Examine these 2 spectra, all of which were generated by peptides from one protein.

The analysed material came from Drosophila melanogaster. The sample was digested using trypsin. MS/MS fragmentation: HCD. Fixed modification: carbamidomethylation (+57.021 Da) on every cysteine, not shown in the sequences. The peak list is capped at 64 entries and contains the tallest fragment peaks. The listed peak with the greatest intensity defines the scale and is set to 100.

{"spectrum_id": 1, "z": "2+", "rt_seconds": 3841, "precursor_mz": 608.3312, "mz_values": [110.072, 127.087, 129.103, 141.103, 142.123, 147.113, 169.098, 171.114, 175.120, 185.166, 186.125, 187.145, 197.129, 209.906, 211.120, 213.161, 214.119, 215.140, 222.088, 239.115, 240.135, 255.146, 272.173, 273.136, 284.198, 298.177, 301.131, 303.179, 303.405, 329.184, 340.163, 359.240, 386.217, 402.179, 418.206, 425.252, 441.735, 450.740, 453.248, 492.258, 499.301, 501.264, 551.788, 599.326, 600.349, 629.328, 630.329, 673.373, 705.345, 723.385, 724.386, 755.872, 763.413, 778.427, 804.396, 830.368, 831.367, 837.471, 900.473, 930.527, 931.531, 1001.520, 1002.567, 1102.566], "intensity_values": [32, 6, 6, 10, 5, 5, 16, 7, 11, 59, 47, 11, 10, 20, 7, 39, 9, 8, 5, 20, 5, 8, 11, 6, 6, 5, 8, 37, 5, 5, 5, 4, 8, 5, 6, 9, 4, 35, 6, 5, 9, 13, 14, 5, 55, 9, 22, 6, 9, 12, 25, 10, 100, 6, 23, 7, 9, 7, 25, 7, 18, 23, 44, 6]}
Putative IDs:
1. ITTHYTLNPR 0.99
Peak assignments: imm. H = 110.07, y1 = 175.12, a2 = 187.15, b2-H2O = 197.13, TH-CO internal = 211.12, b2 = 215.14, TH internal = 239.12, y2-NH3 = 255.15, y2 = 272.17, HY-CO internal = 273.14, b3-H2O = 298.18, HY internal = 301.13, TLN internal = 329.18, TTH internal = 340.16, y3 = 386.22, THY internal = 402.18, a4 = 425.25, y7-H2O(2+) = 441.74, y7(2+) = 450.74, b4 = 453.25, y8-H2O(2+) = 492.26, y4 = 499.30, y8(2+) = 501.26, y9(2+) = 551.79, parent-H2O(2+) = 599.33, y5 = 600.35, y6 = 763.41, y7 = 900.47, y8 = 1001.52, y9 = 1102.57

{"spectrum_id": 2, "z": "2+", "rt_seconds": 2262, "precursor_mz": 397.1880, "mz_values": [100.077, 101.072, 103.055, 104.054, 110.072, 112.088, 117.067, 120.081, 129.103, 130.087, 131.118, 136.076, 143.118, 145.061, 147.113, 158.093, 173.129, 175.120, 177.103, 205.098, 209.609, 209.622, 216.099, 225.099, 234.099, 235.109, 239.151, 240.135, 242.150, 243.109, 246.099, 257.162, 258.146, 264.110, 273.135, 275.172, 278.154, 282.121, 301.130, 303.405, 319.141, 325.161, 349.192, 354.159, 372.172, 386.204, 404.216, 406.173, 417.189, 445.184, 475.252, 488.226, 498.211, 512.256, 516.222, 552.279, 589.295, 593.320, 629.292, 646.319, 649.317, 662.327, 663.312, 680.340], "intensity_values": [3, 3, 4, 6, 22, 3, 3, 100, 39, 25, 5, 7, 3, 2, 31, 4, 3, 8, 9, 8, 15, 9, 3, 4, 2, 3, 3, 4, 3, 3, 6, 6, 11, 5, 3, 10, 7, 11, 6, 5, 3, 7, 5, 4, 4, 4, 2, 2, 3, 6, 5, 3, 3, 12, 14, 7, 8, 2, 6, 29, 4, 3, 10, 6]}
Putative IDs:
1. GSHYAMK 0.99
Peak assignments: imm. M = 104.05, imm. H = 110.07, a2 = 117.07, y1-H2O = 129.10, y1-NH3 = 130.09, imm. Y = 136.08, b2 = 145.06, y1 = 147.11, b3-H2O = 264.11, y2 = 278.15, b3 = 282.12, y5(2+) = 325.16, y3 = 349.19, a4 = 417.19, b4 = 445.18, a5 = 488.23, b5-H2O = 498.21, y4 = 512.26, b5 = 516.22, y5 = 649.32

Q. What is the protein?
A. Electron transfer flavoprotein-ubiquinone oxidoreductase (Etf-QO, Q7JWF1).

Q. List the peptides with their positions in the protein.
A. ITTHYTLNPR (31-40), GSHYAMK (389-395).

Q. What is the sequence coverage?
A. 3% (17 of 604 residues).